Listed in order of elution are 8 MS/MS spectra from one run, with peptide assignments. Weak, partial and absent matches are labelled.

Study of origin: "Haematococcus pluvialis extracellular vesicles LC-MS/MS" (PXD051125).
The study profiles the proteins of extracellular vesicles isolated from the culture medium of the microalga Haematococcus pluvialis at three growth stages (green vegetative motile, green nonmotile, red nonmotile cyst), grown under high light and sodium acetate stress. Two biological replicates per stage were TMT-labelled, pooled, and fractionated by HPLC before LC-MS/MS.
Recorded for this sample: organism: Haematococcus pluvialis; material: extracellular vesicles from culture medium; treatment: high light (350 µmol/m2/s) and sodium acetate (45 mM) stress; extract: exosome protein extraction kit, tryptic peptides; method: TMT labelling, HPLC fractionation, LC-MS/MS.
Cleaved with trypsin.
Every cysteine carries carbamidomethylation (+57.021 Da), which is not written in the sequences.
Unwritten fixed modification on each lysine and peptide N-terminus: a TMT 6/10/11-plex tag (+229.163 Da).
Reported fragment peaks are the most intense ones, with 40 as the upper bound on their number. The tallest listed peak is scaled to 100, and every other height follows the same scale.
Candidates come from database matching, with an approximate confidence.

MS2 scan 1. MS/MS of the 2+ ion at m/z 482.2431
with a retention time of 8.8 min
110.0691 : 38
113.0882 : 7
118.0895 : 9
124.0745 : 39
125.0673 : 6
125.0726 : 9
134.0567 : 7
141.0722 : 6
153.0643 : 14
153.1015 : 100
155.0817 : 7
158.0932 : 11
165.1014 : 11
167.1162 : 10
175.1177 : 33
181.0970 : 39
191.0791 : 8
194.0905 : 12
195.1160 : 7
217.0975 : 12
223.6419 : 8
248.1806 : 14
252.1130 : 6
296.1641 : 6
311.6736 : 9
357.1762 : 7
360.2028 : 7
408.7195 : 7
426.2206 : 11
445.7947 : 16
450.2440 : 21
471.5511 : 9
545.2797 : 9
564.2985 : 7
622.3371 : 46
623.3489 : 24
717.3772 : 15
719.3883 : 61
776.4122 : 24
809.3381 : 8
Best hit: none found

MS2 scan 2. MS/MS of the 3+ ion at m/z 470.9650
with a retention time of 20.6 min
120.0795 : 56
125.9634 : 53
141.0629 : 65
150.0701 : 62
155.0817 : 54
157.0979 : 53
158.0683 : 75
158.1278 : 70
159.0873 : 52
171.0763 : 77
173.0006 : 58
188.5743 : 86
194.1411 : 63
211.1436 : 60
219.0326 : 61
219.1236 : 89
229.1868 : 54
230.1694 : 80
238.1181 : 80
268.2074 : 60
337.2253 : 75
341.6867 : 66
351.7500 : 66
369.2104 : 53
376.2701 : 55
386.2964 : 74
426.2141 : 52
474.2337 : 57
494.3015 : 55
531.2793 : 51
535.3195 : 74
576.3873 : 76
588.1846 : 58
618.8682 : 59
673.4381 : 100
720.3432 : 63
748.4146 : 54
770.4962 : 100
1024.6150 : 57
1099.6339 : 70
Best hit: RPSAPPSLK
Confidence: toss-up
Competing matches: none in contention
Peak identities:
y1: 376.2701
y3: 576.3873
y4: 673.4381
y4++: 337.2253
y5: 770.4962
tag ion: 230.1694

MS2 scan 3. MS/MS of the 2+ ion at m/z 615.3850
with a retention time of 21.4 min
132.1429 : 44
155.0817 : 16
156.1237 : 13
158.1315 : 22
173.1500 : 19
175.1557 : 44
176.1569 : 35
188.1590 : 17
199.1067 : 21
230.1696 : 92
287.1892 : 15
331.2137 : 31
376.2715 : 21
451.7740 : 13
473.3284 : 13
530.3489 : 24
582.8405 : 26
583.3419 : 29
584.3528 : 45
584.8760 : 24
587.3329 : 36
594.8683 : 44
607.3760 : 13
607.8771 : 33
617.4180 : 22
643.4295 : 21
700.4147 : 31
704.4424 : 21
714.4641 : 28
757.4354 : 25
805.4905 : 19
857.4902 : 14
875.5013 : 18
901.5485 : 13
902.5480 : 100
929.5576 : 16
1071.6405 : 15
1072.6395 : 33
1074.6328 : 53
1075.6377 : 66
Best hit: ASQALGPK
Confidence: very likely
Competing matches: none in contention
Peak identities:
y1: 376.2715
y2: 473.3284
y3: 530.3489
y4: 643.4295
y5: 714.4641
y7: 929.5576
b4: 587.3329
b5: 700.4147
b6: 757.4354
tag ion: 230.1696

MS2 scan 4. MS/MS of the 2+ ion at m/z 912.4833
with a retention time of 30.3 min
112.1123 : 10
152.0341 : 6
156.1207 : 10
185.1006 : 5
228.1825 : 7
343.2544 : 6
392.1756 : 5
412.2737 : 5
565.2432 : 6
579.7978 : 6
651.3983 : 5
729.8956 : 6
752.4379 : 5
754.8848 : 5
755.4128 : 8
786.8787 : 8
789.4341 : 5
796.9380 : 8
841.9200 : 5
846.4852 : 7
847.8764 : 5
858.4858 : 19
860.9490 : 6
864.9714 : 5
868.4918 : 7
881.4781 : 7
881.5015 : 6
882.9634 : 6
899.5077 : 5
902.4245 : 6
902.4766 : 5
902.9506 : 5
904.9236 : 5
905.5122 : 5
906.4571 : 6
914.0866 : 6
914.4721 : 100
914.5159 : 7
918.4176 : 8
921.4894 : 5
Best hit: not identified

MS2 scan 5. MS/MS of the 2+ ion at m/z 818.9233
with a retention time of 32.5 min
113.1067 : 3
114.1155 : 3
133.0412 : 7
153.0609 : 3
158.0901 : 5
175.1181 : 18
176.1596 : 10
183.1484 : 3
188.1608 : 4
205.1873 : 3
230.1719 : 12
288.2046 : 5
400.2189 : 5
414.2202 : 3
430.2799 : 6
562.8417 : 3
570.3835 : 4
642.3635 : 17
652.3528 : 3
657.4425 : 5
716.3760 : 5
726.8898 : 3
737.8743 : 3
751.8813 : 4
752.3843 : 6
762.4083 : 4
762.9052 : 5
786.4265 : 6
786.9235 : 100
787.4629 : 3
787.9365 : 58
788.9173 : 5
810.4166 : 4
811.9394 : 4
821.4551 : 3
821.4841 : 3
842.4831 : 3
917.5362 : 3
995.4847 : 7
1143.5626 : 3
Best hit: SLPDSSSGM[+15.9949]LELR
Confidence: likely
Competing matches: none in contention
Peak identities:
y1: 175.1181
y2: 288.2046
y9: 995.4847
b2: 430.2799
b4: 642.3635
y1-NH3: 158.0901
y3-NH3: 400.2189
y6-H2O: 716.3760
y11-CH4SO: 1143.5626
p-CH4SO++: 786.9235
p-NH3++: 810.4166

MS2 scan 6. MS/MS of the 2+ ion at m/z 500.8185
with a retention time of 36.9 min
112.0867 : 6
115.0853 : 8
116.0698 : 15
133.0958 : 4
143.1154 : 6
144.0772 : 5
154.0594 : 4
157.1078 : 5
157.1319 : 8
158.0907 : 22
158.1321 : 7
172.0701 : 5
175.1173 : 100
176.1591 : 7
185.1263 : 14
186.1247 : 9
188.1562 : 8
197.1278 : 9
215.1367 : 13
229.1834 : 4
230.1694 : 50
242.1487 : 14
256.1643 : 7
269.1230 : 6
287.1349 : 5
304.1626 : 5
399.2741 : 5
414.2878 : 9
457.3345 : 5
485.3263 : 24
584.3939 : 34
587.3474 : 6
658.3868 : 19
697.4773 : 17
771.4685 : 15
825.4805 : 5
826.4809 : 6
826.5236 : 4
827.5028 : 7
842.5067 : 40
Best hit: LAAVLER
Confidence: very likely
Competing matches: none in contention
Peak identities:
y1: 175.1173
y2: 304.1626
y5: 587.3474
y6: 658.3868
b2: 414.2878
b3: 485.3263
b4: 584.3939
b5: 697.4773
b6: 826.5236
y1-H2O: 157.1078
y1-NH3: 158.0907
y2-NH3: 287.1349
a3: 457.3345
internal AAV: 242.1487
immonium R-NH3: 112.0867
tag ion: 230.1694

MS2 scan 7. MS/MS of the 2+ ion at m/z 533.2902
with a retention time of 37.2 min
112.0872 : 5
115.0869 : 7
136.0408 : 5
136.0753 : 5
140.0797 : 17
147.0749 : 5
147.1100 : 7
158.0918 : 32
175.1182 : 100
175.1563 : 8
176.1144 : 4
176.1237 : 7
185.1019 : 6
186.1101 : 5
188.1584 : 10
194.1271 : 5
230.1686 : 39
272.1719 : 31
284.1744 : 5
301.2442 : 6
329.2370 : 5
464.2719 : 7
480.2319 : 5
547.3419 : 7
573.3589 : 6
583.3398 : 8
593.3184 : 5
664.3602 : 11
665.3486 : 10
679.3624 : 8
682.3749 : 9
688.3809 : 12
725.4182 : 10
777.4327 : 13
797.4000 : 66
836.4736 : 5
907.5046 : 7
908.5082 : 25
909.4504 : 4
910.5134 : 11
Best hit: none found

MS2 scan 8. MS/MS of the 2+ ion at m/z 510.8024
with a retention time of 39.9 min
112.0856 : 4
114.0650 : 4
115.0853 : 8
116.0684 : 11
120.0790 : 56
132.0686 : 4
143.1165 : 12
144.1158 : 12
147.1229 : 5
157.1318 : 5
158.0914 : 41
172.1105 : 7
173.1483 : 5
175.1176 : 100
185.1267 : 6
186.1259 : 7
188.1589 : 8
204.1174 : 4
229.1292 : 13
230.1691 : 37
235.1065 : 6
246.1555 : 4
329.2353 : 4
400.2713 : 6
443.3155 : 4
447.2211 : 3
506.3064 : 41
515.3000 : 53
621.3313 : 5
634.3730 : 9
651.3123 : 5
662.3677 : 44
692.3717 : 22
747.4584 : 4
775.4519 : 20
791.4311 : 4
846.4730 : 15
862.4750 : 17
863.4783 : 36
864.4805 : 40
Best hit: VADFLAR
Confidence: very likely
Competing matches: none in contention
Peak identities:
y1: 175.1176
y2: 246.1555
y4: 506.3064
y5: 621.3313
y6: 692.3717
b1: 329.2353
b2: 400.2713
b3: 515.3000
b4: 662.3677
b5: 775.4519
y1-NH3: 158.0914
y2-NH3: 229.1292
a4: 634.3730
a5: 747.4584
internal LA-CO: 157.1318
internal LA: 185.1267
internal ADFL: 447.2211
immonium R-NH3: 112.0856
immonium F: 120.0790
tag ion: 230.1691